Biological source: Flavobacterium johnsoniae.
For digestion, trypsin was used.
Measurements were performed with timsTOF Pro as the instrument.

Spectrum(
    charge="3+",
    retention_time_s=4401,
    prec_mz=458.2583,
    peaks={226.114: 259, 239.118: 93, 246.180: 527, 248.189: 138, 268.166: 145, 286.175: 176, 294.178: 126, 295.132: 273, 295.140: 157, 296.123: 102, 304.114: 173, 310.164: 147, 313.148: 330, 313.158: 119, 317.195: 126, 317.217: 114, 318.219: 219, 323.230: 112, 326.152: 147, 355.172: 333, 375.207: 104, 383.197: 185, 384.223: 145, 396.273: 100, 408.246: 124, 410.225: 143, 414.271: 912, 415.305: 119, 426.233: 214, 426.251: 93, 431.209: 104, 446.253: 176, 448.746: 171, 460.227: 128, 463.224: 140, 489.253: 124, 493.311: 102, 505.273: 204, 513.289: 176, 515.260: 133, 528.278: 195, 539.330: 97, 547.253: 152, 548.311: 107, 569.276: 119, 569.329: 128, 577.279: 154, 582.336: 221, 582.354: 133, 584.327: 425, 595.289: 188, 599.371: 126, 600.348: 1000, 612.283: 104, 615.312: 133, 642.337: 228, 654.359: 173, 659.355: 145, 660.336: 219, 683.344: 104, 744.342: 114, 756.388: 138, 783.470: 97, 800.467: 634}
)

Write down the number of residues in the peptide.
Number of residues: 12.

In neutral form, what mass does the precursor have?
The value is 1371.753 Da, the product of (m/z − 1.00728) and 3.

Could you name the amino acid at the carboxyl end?
K, lysine.

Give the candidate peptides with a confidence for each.
1. AYIPQSLWPAVK: 0.99

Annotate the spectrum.
y5 at 600.348; y4 at 414.271; y7 at 800.467; y2 at 246.180; internal PQS at 313.148; b6 at 660.336; internal IPQS at 426.233; y9^2 at 513.289; internal PQS-18 at 295.140; internal PAV at 268.166; b7-17 at 756.388; internal QSLW at 515.260; y3 at 317.217

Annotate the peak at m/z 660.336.
The identity of the m/z 660.336 peak is b6: the first 6 residues (AYIPQS), charge 1+.